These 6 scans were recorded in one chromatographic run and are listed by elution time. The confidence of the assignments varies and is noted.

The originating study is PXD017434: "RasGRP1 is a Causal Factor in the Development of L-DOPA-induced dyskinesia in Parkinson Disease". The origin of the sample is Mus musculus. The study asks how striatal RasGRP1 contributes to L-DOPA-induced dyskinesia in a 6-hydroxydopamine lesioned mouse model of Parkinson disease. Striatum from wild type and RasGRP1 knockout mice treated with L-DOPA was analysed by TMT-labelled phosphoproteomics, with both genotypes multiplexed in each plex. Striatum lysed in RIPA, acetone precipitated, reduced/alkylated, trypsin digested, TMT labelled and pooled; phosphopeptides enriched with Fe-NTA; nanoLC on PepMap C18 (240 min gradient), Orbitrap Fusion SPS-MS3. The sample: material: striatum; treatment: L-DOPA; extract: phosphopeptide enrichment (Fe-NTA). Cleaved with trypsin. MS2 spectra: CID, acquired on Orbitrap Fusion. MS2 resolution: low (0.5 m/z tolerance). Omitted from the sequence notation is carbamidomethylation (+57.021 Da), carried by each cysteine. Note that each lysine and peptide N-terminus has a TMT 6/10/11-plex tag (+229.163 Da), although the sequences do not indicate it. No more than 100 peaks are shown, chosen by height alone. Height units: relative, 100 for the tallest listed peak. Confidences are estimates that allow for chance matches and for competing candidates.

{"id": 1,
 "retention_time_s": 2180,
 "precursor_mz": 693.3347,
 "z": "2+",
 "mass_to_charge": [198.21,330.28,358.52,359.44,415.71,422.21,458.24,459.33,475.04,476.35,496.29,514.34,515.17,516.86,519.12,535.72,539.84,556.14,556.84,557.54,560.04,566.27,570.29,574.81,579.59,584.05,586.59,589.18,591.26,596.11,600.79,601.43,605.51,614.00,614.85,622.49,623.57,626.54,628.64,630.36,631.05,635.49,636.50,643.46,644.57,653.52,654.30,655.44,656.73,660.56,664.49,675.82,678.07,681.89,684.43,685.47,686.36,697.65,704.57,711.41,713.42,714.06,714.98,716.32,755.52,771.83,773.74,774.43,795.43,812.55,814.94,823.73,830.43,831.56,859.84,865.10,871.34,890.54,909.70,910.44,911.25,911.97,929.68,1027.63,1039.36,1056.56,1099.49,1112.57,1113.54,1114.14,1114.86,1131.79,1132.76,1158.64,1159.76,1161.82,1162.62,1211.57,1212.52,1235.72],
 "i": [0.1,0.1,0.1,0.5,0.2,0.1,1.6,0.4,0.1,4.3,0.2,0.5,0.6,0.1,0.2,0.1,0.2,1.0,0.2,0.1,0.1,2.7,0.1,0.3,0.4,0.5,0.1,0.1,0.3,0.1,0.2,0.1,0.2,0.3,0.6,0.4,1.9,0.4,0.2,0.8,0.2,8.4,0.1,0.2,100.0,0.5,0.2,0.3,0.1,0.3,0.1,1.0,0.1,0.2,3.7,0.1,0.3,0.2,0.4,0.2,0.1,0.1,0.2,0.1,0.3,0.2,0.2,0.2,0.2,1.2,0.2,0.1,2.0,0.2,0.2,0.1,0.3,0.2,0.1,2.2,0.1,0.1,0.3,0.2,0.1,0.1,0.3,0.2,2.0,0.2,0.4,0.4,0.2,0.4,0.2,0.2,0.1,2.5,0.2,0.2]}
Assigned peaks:
* 476.35 = y4
* 910.44 = b5
* 1211.57 = b8 +SVD
* 644.57 = precursor-H3PO4++
* 684.43 = precursor-H2O++
* 911.25 = b5 isotope
* 1212.52 = b8 isotope
Interpretation: ERS(+79.97)LDSVDR
Confidence in the match: likely, 75%
Alternatives: ERSLDS(+79.97)VDR (long shot, 15%)
From protein: Disks large-associated protein 3 (Dlgap3, Q6PFD5)

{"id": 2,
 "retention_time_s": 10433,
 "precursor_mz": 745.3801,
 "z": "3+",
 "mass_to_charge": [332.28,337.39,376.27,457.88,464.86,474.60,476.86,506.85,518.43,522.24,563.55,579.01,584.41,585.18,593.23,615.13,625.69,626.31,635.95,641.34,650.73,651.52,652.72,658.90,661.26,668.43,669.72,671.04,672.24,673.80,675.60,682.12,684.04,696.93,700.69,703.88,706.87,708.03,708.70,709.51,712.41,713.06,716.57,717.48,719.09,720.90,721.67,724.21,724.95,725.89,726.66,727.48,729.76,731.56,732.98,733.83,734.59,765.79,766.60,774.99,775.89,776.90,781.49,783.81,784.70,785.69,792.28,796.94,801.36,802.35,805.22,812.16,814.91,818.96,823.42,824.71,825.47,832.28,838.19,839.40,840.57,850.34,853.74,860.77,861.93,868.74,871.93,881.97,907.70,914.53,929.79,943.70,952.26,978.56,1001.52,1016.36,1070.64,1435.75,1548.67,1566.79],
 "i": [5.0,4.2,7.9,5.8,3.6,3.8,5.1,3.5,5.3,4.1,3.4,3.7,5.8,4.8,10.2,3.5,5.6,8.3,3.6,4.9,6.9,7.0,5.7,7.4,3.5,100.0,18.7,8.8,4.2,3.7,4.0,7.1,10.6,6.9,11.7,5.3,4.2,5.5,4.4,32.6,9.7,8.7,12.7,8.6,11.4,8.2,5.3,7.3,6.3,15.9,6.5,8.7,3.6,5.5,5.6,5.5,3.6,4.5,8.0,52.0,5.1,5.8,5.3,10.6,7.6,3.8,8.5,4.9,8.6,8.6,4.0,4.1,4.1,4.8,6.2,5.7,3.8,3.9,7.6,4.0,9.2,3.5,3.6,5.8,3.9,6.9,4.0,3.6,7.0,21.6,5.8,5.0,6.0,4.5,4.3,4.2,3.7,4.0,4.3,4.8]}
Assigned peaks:
* 332.28 = y4
* 668.43 = y8
* 781.49 = y9 +L
* 801.36 = b6
* 914.53 = b7 +L
* 1001.52 = b8 +S
* 684.04 = b11++ +S(+79.97)PT
* 727.48 = b12++ +S
* 1566.79 = b13 +L
* 712.41 = b5-H2O
* 1070.64 = b9-H3PO4
* 774.99 = b13-H2O++
* 783.81 = b13++ or b14-H3PO4++
* 713.06 = precursor-H3PO4+++
Interpretation: VSLSNALSS(+79.97)PTSLPPAAAGQG
Confidence in the match: likely, 75%
Alternatives: VSLSNALSSPT(+79.97)SLPPAAAGQG (long shot, 5%)
From protein: Calcium-transporting ATPase (Atp2b2, S4R1C4)

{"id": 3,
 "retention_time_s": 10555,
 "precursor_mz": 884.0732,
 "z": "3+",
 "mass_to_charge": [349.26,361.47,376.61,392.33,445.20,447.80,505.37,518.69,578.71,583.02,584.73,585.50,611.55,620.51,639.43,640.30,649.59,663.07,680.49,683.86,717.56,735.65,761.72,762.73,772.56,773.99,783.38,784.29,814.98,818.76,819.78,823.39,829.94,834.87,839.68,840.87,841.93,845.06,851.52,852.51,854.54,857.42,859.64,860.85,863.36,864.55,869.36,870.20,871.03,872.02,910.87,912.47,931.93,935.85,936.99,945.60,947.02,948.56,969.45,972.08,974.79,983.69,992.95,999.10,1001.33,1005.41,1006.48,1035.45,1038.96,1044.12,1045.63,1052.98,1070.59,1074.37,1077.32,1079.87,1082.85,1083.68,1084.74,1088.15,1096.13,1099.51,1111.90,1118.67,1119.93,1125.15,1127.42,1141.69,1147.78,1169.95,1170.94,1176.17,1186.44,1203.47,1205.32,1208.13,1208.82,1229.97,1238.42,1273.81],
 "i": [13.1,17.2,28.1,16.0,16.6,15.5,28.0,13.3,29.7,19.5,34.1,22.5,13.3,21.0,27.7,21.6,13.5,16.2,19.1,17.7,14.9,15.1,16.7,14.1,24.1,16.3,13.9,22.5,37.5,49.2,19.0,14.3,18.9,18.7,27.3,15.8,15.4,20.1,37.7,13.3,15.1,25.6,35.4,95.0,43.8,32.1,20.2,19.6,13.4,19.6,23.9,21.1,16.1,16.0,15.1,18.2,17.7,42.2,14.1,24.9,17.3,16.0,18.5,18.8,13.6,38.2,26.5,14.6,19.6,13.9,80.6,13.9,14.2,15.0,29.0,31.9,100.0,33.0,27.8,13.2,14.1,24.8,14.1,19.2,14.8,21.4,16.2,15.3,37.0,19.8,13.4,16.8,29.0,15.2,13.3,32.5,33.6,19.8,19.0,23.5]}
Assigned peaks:
* 857.42 = y7
* 1273.81 = y11
* 823.39 = y15++
* 948.56 = b8
* 1005.41 = b9 +G
* 783.38 = b15++
* 1088.15 = b20++
* 683.86 = b14-H3PO4++
* 1038.96 = b20-H3PO4++
* 639.43 = y5 or b5-H3PO4
* 680.49 = b4 or b13-H2O++
* 851.52 = precursor-H3PO4+++
Interpretation: DAS(+79.97)PGGPGGPGFASTDISMYTLSR
Confidence in the match: very likely, 85%
Alternatives: none in contention
Modified residues: phosphorylation on S3
Intensity explained: 13%
From protein: Voltage-dependent calcium channel gamma-8 subunit (Cacng8, Q8VHW2)

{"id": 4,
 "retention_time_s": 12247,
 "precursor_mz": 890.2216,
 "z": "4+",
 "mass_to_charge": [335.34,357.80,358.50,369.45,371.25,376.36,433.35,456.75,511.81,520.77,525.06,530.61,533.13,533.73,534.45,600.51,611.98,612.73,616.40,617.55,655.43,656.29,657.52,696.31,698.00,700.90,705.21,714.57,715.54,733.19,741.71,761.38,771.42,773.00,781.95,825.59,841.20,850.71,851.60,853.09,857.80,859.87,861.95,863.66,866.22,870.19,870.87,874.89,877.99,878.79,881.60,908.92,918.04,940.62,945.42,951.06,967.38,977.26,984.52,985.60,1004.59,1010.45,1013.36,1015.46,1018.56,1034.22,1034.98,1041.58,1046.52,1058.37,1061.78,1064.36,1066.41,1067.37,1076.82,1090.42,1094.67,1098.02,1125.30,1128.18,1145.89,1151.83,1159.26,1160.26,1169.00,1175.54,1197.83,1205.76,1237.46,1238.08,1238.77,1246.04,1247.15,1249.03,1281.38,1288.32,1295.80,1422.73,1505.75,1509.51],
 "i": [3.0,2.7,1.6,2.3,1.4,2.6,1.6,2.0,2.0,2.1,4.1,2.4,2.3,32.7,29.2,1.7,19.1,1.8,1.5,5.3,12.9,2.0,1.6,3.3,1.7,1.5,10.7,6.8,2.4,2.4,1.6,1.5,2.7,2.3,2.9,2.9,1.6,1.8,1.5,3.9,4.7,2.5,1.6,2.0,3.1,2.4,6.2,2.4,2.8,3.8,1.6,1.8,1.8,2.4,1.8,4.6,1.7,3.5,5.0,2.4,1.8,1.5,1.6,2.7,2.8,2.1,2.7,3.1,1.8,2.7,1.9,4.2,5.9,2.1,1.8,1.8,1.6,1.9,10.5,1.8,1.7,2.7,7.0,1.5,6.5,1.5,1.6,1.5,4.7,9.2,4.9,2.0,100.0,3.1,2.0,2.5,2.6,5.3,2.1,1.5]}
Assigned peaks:
* 376.36 = y1 +K
* 617.55 = y4 +PGS
* 714.57 = y5 +P
* 533.73 = y9++
* 611.98 = y10++ +R
* 655.43 = y11++ +S
* 705.21 = y12++ +V
* 984.52 = b6
* 1041.58 = b7 +G
* 1125.30 = b19++
* 1238.08 = b21-H2O++ or b21-NH3++
* 715.54 = y5 isotope
* 985.60 = b6 isotope
Interpretation: T(+79.97)PESFLGPNAALVDLDSLVSRPGPTPPGSK
Confidence in the match: toss-up, 50%
Alternatives: TPES(+79.97)FLGPNAALVDLDSLVSRPGPTPPGSK (long shot, 30%); TPESFLGPNAALVDLDS(+79.97)LVSRPGPTPPGSK (long shot, 20%)
From protein: Epsin-1 (Epn1, Q80VP1)

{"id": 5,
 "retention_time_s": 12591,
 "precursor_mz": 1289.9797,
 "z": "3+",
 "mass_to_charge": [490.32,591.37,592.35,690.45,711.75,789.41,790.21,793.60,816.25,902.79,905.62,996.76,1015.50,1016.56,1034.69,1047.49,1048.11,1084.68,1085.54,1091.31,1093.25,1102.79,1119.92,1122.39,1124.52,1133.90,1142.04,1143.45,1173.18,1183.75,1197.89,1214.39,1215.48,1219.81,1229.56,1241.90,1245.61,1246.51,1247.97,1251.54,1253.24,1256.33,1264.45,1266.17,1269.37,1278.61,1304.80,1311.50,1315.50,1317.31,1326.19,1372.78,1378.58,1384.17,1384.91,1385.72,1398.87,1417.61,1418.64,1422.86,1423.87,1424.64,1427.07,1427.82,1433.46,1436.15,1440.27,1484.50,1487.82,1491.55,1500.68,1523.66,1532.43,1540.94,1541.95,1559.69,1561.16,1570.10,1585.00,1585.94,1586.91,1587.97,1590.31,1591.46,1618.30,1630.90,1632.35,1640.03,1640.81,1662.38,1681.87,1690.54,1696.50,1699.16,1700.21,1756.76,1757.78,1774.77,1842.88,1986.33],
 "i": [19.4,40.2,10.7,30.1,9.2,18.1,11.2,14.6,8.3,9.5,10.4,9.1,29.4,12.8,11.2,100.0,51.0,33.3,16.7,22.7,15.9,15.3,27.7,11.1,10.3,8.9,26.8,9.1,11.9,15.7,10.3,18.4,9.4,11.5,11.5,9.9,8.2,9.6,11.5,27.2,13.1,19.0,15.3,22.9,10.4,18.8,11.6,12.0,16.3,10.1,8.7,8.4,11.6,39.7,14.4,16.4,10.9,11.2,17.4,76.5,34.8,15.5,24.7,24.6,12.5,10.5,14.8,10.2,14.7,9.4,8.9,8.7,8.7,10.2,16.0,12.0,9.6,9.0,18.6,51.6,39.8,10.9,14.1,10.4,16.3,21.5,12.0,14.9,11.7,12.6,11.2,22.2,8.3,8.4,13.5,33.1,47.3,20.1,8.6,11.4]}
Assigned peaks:
* 490.32 = y2 +NK
* 591.37 = y3 +T
* 690.45 = y4 +V
* 789.41 = y5 +V
* 1422.86 = y10
* 1585.94 = y11 +Y
* 793.60 = y11++
* 1047.49 = y16++
* 1091.31 = y17++ +S
* 1119.92 = y18++ +G
* 1219.81 = y20++ +EA
* 1384.17 = y24++
* 1015.50 = b6
* 1559.69 = b12
* 1774.77 = b15 +AGS
* 1142.04 = b20++
* 1245.61 = b10-H3PO4
* 1756.76 = b15-H2O
* 1093.25 = b20-H3PO4++
* 1304.80 = b23-H3PO4++
* 1540.94 = b27-H3PO4++
* 592.35 = y3 isotope
* 1016.56 = b6 isotope
* 1423.87 = y10 isotope
* 1586.91 = y11 isotope
Interpretation: LQS(+79.97)TEFSPSGSEAGSPGLQIYPYEMLVVTNK
Confidence in the match: toss-up, 60%
Alternatives: LQST(+79.97)EFSPSGSEAGSPGLQIYPYEMLVVTNK (long shot, 30%); LQSTEFS(+79.97)PSGSEAGSPGLQIYPYEMLVVTNK (long shot, 10%)
From protein: Isoform 2 of Dematin (Dmtn, Q9WV69-2)

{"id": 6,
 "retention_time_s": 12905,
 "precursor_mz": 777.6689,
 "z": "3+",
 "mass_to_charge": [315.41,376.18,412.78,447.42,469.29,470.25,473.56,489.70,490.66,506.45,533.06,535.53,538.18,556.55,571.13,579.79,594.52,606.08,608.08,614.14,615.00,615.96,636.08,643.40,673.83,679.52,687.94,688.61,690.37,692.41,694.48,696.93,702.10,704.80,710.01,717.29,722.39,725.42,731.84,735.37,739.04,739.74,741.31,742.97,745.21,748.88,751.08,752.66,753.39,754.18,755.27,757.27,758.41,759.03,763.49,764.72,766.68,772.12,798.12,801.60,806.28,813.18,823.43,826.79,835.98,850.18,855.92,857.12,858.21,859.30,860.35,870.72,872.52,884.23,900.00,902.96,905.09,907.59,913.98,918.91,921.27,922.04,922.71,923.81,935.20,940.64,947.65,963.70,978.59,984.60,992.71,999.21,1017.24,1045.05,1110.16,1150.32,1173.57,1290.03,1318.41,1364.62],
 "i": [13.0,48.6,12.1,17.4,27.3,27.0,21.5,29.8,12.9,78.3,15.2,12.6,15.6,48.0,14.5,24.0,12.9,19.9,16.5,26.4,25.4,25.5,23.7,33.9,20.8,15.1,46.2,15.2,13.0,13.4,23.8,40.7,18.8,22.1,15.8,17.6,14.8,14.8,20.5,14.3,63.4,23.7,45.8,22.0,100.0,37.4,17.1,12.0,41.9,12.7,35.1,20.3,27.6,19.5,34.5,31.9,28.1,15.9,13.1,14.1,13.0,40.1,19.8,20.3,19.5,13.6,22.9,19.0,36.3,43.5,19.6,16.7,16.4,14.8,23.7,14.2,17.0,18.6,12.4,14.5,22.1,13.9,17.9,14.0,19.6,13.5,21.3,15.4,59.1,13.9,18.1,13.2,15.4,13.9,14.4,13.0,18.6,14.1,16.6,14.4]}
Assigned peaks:
* 469.29 = y3 +FFR
* 556.55 = y4 +S
* 643.40 = y5 +S
* 859.30 = y7 +SE
* 1173.57 = y9 +S(+79.97)F
* 753.39 = y12++ +NAF
* 725.42 = b4
* 506.45 = b7++ +TNA
* 579.79 = b8++ +F
* 687.94 = b10-H3PO4++
* 745.21 = precursor-H3PO4+++
Interpretation: SQS(+79.97)LTNAFS(+79.97)FSESSFFR
Confidence in the match: toss-up, 50%
Alternatives: S(+79.97)QSLTNAFS(+79.97)FSESSFFR (long shot, 30%); SQSLT(+79.97)NAFS(+79.97)FSESSFFR (long shot, 5%); SQS(+79.97)LTNAFSFS(+79.97)ESSFFR (long shot, 5%)
From protein: Synapsin-2 (Syn2, Q64332)